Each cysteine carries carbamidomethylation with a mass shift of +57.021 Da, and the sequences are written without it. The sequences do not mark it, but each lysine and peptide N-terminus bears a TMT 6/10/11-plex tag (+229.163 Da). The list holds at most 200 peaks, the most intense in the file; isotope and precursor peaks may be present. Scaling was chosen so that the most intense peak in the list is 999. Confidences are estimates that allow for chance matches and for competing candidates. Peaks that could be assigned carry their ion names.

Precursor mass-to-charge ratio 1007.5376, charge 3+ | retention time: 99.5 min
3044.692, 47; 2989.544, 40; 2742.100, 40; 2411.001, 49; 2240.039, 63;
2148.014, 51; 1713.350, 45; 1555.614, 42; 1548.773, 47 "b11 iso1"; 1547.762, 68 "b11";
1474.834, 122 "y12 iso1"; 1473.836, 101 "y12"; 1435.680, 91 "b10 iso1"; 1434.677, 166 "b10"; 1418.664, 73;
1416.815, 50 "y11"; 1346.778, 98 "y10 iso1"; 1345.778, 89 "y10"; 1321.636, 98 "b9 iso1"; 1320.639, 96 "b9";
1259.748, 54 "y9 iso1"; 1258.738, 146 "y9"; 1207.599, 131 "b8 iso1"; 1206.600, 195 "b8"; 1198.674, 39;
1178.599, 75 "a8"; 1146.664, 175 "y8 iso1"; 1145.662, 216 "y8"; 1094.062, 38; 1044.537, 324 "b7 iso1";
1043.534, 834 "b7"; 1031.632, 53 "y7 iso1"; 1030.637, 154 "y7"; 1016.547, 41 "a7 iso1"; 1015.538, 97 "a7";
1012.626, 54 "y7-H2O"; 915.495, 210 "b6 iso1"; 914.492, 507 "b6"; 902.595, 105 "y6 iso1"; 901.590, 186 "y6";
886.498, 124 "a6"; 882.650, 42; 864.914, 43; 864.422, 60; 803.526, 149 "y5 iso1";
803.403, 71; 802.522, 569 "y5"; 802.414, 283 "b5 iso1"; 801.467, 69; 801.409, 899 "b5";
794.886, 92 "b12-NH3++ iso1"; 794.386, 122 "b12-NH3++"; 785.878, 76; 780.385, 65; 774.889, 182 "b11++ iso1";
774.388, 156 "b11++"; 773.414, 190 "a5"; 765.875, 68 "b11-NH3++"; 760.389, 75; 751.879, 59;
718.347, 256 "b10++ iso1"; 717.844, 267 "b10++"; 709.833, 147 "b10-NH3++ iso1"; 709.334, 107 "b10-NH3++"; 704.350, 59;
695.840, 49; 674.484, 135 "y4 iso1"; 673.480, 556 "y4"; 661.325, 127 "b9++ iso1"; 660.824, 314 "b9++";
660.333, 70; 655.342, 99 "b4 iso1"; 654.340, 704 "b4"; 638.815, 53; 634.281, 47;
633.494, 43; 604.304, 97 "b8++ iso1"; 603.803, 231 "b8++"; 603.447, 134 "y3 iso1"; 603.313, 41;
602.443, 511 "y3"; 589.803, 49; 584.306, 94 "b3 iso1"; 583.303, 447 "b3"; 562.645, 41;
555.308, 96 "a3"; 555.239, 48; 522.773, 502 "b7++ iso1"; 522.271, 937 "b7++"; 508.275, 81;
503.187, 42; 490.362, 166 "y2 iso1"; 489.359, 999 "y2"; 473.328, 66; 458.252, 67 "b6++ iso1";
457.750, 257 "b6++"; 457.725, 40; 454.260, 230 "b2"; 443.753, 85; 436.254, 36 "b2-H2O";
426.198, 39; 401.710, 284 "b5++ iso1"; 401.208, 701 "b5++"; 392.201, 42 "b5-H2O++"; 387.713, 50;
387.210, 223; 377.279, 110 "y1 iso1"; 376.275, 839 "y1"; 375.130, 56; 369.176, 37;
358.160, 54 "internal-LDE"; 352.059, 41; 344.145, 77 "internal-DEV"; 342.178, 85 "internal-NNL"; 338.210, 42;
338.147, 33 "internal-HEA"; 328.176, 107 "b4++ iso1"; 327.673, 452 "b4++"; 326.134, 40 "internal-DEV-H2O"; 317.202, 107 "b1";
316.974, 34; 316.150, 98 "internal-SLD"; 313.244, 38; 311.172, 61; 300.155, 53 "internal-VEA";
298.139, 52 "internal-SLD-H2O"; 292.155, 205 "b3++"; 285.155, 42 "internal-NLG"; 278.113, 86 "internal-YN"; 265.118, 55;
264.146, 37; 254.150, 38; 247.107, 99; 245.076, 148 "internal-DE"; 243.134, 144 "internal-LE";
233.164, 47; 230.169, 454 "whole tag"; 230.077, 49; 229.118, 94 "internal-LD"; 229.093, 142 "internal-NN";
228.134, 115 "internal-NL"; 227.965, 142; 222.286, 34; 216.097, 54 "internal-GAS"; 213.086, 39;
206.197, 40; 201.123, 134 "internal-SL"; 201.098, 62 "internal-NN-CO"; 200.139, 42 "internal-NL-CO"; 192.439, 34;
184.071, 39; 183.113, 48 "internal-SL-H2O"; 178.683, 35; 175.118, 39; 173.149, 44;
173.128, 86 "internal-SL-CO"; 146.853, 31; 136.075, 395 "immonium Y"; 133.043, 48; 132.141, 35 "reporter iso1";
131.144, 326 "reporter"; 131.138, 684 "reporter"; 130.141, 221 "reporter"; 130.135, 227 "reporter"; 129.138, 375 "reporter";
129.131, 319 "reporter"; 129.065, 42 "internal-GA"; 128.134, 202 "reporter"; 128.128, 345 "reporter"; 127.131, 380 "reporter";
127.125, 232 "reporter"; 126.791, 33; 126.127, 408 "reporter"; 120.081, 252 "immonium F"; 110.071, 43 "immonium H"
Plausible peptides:
1) SHEAFLEYNNLGASLDEVEAILK: almost certain
PTMs: only the fixed ones
Molecular formula: C130[13C]8H216N30[15N]2O43
Theoretical neutral mass: 3019.5908 Da
Precursor error: +0.1 ppm
Intensity explained: 88%
Bond coverage: 22 of 22
Order not fixed by the main ion series: none

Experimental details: Species of origin: Drosophila melanogaster. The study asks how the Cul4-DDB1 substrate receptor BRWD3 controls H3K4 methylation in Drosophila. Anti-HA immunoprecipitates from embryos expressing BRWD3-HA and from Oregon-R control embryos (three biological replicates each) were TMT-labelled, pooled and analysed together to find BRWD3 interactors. The sample: material: embryos; time: 18-24 h after egg laying; extract: anti-HA immunoprecipitation; mixed conditions: BRWD3-HA IP and Oregon-R control IP, 3 replicates each. The peptides come from proteins digested with trypsin. How were the spectra acquired? On Orbitrap Fusion, using HCD.